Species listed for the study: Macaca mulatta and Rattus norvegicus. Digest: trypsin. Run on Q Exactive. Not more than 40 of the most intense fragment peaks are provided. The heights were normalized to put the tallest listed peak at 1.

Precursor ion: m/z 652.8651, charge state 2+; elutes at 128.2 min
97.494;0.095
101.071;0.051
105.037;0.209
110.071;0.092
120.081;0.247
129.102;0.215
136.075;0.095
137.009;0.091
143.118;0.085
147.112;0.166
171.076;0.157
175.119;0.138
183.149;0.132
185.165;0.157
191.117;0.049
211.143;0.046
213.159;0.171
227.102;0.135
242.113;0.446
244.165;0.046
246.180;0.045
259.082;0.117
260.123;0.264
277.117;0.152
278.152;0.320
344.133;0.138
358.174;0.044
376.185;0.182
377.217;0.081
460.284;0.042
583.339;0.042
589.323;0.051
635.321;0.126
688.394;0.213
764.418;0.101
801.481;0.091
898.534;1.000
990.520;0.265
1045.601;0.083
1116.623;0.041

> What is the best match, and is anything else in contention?
TSAFPIVESVVR
Conf.: 99%

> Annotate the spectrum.
175.119 y1
460.284 y4
589.323 y5
688.394 y6
801.481 y7
898.534 y8
1045.601 y9
1116.623 y10
260.123 b3
171.076 b2-18
242.113 b3-18
183.149 internal-PI-28
185.165 internal-IV-28
211.143 internal-PI
213.159 internal-IV
120.081 imm. F

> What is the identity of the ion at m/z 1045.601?
That's y9 at m/z 1045.601, in other words the last 9 residues (FPIVESVVR), charge 1+.

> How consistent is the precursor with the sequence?
A theoretical m/z of 652.8641 puts the error at +1.6 ppm.

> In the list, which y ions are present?
y1, y4, y5, y6, y7, y8, y9 and y10.

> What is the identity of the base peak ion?
The annotation at m/z 898.534 is y8, which stands for the last 8 residues (PIVESVVR), charge 1+.